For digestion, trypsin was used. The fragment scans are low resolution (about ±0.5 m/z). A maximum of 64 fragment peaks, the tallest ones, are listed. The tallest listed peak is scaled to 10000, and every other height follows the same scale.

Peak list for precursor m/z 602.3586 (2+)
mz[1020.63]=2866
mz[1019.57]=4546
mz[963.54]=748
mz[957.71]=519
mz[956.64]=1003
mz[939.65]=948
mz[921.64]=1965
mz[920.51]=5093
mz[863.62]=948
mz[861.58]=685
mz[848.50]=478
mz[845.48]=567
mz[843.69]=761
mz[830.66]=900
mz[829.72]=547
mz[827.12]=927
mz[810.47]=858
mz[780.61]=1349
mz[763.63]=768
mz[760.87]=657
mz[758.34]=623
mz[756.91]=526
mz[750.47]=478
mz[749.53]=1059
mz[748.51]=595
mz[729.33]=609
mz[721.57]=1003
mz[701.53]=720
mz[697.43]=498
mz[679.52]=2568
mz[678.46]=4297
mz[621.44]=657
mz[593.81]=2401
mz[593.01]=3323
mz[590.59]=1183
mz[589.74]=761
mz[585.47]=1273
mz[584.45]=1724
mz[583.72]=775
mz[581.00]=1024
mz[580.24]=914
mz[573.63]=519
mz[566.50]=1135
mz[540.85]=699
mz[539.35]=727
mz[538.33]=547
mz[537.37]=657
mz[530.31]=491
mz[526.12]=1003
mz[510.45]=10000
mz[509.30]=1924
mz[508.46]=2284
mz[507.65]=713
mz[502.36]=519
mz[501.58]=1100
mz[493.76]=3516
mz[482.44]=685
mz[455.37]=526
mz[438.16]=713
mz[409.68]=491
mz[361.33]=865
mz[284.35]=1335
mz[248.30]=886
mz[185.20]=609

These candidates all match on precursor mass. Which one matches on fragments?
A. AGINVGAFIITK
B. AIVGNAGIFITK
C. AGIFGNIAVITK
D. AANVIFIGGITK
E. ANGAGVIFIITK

Answer: B, AIVGNAGIFITK. b and y ion matches: 11 for A, 18 for B, 7 for C, 7 for D and 7 for E.

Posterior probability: 0.99
Ions assigned:
mz,ion
185.20,b2
248.30,y2
284.35,b3
361.33,y3
438.16,b5-NH3
455.37,b5
501.58,y10-H2O²⁺
508.46,y4
510.45,y10²⁺
526.12,b6
566.50,b7-NH3
593.01,p-H2O²⁺
621.44,y5
678.46,y6
749.53,y7
750.47,y7 isotope
843.69,b9
845.48,y8-H2O
863.62,y8
920.51,y9
921.64,y9 isotope
939.65,b10-NH3
956.64,b10
957.71,b10 isotope
1019.57,y10
1020.63,y10 isotope